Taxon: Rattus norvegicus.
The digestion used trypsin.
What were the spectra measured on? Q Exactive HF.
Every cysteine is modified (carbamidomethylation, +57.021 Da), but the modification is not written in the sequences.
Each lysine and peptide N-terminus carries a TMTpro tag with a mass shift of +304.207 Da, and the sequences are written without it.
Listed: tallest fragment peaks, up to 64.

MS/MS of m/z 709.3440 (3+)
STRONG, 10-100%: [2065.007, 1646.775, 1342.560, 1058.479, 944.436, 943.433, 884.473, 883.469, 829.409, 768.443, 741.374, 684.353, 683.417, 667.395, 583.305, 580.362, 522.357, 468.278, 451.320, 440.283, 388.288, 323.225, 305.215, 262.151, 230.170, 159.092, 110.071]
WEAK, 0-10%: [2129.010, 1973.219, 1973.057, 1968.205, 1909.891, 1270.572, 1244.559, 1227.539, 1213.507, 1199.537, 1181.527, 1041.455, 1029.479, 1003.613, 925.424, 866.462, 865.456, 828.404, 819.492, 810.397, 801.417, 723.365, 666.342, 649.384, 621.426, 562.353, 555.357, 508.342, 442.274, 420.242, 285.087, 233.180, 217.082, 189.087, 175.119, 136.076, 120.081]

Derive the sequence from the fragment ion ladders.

The precursor has m/z 709.3440 and charge 3+, which gives a neutral mass of 2125.010 Da.

Beginning at water plus a proton (19.018), read the y ions from the C-terminus:
y1 451.320: +432.302 = K(+304.21)
y2 580.362: +129.042 = E
y3 667.395: +87.033 = S
y4 768.443: +101.048 = T
y5 883.469: +115.026 = D
What remains between the final y ion and the whole peptide (MH+)? 1242.55 = a stretch of undetermined residues

Reading from the N-terminal end, the b series starts at a proton (1.007):
b1 468.278: +467.271 = Y with the terminal +304.21
b2 583.305: +115.027 = D
b3 684.353: +101.048 = T
b4 741.374: +57.021 = G
b5 828.404: +87.030 = S
b6 943.433: +115.029 = D

Across the two ladders, b 943.433 to the complement of y 883.469: 300.12 = a gap (could be H + Y, or N + W, in either order)

These singly charged ions give only part of the sequence: YDTGSD[300.12]DTSEK.

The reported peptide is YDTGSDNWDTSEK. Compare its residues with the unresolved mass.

300.12 Da is NW, whose residues add up to 300.122.
Whole peptide: calculated 2125.010 Da, measured 2125.010.

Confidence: confident
Peaks accounted for:
136.076,Y immonium
159.092,W immonium
189.087,internal-TS
217.082,internal-DT
305.215,whole tag
440.283,a1
451.320,y1
468.278,b1
562.353,y2-H2O
580.362,y2
583.305,b2
649.384,y3-H2O
666.342,b3-H2O
667.395,y3
684.353,b3
723.365,b4-H2O
741.374,b4
768.443,y4
810.397,b5-H2O
828.404,b5
865.456,y5-H2O
883.469,y5
925.424,b6-H2O
943.433,b6